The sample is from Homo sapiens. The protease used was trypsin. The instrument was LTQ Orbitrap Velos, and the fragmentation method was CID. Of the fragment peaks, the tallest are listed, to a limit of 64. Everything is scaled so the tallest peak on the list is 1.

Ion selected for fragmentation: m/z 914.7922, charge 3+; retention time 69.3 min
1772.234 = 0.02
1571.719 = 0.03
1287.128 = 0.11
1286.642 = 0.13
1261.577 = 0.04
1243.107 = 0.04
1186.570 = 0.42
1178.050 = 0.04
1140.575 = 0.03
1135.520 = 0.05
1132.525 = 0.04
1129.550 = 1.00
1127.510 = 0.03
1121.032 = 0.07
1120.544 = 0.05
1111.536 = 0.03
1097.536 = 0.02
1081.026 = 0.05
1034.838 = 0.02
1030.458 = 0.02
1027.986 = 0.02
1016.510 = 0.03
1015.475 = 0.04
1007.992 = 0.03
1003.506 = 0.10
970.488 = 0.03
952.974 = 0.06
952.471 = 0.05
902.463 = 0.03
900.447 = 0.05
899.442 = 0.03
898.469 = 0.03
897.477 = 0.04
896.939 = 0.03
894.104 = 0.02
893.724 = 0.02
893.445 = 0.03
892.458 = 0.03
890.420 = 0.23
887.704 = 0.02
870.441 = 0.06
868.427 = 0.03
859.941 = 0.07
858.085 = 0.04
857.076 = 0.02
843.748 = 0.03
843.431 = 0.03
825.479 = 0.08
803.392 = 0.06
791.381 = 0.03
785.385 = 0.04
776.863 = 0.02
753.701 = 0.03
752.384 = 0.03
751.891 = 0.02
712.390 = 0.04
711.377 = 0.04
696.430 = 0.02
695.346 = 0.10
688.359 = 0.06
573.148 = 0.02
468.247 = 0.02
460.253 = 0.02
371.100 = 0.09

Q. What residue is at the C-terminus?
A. Residue: arginine (R).

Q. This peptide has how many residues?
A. The peptide is 24 residues long.

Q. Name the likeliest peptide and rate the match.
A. GISLNPEQWSQLKEQ[+0.9840]ISDIDDAVR, 0.98

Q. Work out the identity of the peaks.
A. 460.253 y4; 468.247 b5-17; 688.359 y6; 695.346 y12^2; 711.377 b7; 751.891 y13^2; 785.385 y7-18; 803.392 y7; 858.085 y22^3; 870.441 b15^2; 890.420 y8; 952.471 y16^2; 952.974 y16^2 iso1; 970.488 b17^2; 1003.506 y9; 1007.992 y17-17^2; 1016.510 y17^2; 1027.986 b18^2; 1081.026 y18^2; 1120.544 y19-18^2; 1121.032 y19-17^2; 1129.550 y19^2; 1178.050 y20-17^2; 1186.570 y20^2; 1243.107 y21^2; 1261.577 y11; 1286.642 y22^2